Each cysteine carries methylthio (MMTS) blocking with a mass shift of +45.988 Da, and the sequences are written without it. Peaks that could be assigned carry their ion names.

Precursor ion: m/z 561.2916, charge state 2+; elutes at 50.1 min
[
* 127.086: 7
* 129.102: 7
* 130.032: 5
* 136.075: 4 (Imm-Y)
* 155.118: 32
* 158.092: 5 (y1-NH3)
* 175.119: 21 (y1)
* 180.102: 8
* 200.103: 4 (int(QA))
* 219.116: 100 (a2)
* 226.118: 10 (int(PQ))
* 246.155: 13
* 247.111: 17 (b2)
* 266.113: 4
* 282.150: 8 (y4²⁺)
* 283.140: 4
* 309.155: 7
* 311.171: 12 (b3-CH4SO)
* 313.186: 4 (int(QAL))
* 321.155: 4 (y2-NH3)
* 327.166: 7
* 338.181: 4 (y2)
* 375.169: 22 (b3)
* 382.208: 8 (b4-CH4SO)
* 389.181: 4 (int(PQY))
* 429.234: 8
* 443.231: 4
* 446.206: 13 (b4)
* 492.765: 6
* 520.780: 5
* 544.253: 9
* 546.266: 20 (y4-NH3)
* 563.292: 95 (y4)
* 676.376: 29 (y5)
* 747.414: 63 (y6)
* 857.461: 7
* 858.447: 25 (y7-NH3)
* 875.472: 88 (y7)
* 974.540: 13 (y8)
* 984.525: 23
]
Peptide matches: {"M(+15.99)VQALPQYR": "very strong"}
Modified residues: oxidation on M1 | Elemental formula: C49H80N14O14S | Monoisotopic mass: 1120.5699 Da | Matched intensity: 79% | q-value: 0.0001 | Precursor neutral mass: 1120.569 Da

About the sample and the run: Sample organism: Marchantia polymorpha. Enzyme: trypsin. How were the spectra acquired? On Orbitrap Exploris 480, using HCD.